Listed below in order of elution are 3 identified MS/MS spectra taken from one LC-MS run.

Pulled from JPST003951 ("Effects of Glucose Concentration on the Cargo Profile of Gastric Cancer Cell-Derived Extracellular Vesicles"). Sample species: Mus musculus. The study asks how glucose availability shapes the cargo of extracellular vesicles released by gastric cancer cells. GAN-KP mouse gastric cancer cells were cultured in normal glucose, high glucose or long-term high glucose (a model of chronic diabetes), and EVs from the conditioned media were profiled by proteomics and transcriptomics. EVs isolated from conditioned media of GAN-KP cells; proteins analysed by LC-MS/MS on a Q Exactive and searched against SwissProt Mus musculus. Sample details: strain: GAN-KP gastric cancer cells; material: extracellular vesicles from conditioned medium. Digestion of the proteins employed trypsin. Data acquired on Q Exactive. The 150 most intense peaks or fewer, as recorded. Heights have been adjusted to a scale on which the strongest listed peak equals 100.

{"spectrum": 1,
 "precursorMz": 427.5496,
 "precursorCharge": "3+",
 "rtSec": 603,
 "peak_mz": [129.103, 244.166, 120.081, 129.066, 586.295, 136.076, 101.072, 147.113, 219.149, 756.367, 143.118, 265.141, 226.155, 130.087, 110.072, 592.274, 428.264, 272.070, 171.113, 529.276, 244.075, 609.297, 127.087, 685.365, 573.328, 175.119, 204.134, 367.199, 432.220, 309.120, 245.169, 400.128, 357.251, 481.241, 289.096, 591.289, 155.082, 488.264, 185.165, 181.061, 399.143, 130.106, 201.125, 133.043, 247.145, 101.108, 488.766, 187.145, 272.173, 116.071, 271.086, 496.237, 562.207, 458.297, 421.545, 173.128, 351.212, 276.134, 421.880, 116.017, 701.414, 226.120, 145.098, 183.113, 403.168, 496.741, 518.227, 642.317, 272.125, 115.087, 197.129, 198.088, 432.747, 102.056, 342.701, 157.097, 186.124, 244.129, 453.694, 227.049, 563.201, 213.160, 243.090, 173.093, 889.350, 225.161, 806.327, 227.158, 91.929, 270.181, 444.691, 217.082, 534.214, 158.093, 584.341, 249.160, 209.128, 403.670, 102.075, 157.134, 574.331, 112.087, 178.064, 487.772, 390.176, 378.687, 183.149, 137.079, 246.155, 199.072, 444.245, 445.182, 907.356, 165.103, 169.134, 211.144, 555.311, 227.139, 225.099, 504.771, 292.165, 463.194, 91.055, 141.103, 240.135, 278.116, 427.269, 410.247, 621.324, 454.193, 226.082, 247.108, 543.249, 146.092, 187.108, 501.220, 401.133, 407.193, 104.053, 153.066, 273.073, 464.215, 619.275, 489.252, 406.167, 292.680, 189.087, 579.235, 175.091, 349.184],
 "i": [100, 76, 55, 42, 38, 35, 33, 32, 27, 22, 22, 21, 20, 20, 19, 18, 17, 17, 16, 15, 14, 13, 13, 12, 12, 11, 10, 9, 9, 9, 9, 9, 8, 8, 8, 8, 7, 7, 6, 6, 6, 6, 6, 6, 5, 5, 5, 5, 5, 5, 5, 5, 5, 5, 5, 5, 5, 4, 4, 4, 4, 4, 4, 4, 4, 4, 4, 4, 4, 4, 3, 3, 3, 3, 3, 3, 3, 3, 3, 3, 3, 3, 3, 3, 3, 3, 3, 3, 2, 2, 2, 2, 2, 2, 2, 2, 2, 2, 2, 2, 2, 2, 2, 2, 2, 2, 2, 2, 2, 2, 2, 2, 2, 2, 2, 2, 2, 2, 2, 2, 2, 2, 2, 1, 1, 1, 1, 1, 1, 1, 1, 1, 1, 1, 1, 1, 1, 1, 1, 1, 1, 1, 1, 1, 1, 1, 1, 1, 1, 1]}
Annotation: 129.103 (y1-18), 244.166 (y2), 136.076 (imm(Y)), 101.072 (a1), 147.113 (y1), 226.155 (y2-18), 130.087 (y1-17), 272.070 (b2-17), 573.328 (y5), 245.169 (y2 iso1), 400.128 (b3-17), 357.251 (y3), 289.096 (b2), 488.264 (y8-17^2), 399.143 (b3-18), 130.106 (y1-18 iso1), 133.043 (imm(C(cam))), 101.108 (imm(K)), 488.766 (y8-17^2 iso1), 271.086 (b2-18), 562.207 (b4-18), 458.297 (y4), 421.545 (precursor-18^3), 351.212 (y6^2), 421.880 (precursor-18^3 iso1), 701.414 (y6), 403.168 (b6-18^2), 432.747 (y7^2), 342.701 (y6-17^2), 453.694 (b7-18^2), 563.201 (b4-17), 806.327 (b6-17), 227.158 (y2-18 iso1), 403.670 (b6-18^2 iso1), 102.075 (a1 iso1), 574.331 (y5 iso1), 487.772 (y8-18^2), 137.079 (imm(Y) iso1), 907.356 (b7-17), 555.311 (y5-18), 227.139 (y2-17), 454.193 (b7-18^2 iso1), 401.133 (b3-17 iso1), 407.193 (YKD internal), 273.073 (b2-17 iso1)
ID: QC[Carbamidomethyl]QYKDTLPK 0.99

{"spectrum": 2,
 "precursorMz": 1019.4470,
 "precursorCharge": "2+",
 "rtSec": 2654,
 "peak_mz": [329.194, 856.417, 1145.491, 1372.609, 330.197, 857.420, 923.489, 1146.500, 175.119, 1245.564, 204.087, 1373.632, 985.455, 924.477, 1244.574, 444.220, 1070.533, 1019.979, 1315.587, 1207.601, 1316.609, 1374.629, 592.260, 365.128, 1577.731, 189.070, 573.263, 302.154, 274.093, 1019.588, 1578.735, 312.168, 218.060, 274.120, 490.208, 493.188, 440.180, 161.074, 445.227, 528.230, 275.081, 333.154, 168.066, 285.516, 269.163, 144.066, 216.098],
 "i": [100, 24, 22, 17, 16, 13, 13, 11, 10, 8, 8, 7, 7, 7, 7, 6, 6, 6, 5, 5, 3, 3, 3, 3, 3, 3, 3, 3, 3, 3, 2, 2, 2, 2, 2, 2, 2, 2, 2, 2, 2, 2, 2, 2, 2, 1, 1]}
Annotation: 329.194 (y3), 856.417 (y8), 1145.491 (y10), 1372.609 (y13), 330.197 (y3 iso1), 857.420 (y8 iso1), 1146.500 (y10 iso1), 175.119 (y1), 985.455 (y9), 1244.574 (y11), 444.220 (y4), 1315.587 (y12), 365.128 (C[Carbamidomethyl]GF internal), 189.070 (b2), 573.263 (y5), 302.154 (b3), 312.168 (y3-17), 218.060 (C[Carbamidomethyl]G internal), 274.120 (LC[Carbamidomethyl] internal), 161.074 (a2), 445.227 (y4 iso1), 528.230 (PSVED internal), 333.154 (GFGA internal)
ID: GMLC[Carbamidomethyl]GFGAVC[Carbamidomethyl]EPSVEDPGR 0.99

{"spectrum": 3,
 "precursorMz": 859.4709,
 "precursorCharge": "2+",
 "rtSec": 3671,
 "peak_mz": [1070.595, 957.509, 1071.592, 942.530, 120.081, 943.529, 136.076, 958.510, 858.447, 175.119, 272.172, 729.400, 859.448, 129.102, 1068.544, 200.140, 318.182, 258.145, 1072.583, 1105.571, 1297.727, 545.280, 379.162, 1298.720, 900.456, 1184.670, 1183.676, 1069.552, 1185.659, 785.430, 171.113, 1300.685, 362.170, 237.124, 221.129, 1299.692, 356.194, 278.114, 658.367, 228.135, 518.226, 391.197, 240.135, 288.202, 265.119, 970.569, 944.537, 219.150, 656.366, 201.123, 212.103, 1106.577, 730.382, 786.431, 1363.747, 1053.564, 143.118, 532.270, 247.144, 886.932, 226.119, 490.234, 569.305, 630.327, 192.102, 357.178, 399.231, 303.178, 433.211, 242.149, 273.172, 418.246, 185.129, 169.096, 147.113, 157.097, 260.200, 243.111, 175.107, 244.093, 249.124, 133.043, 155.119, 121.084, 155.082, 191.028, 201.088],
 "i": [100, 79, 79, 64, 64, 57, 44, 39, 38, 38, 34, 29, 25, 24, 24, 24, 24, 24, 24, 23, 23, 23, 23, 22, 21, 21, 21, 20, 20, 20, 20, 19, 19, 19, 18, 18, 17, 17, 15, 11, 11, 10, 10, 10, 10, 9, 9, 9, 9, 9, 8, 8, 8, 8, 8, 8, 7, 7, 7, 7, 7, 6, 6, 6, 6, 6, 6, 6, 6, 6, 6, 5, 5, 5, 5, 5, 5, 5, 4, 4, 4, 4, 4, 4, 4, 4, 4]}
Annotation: 1070.595 (y9), 957.509 (y8), 1071.592 (y9 iso1), 136.076 (imm(Y)), 958.510 (y8 iso1), 175.119 (y1), 729.400 (y6), 129.102 (a2), 258.145 (b3), 1297.727 (y11), 545.280 (y4), 379.162 (TYN internal), 1298.720 (y11 iso1), 1184.670 (y10 iso1), 1183.676 (y10), 356.194 (LQN internal), 658.367 (y5), 518.226 (b5-17), 391.197 (YNI internal), 240.135 (b3-18), 1053.564 (y9-17), 630.327 (b6-18), 303.178 (y2), 157.097 (b2)
ID: GVTYNIIVEALQNQR 0.99